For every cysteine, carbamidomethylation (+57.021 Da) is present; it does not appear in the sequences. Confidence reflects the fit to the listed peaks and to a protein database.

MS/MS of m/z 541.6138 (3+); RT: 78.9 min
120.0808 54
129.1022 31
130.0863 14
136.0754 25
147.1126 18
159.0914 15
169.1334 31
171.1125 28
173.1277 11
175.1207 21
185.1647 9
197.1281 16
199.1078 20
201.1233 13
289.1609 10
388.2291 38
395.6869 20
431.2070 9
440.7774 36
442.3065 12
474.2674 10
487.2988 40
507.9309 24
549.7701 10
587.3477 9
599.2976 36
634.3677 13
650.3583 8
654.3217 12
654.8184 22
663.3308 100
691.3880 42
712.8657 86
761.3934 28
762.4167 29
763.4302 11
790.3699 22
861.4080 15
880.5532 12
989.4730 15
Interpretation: TPVQVNEAAGFVVNR + a sodium ion in place of a proton (+21.982 Da) (site open)
Conf.: fairly confident
Measured neutral mass: 1621.820 Da
Fragment ions:
175.1207 → y1
289.1609 → y2
388.2291 → y3
487.2988 → y4
634.3677 → y5
691.3880 → y6
549.7701 → y10^2
599.2976 → y11^2
663.3308 → y12^2
712.8657 → y13^2
761.3934 → y14^2
507.9309 → y14^3
199.1078 → b2
790.3699 → b7
861.4080 → b8
989.4730 → b10
654.3217 → y12-18^2
654.8184 → y12-17^2
171.1125 → a2
169.1334 → internal-PV-28
197.1281 → internal-PV
120.0808 → imm F

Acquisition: enzyme=trypsin.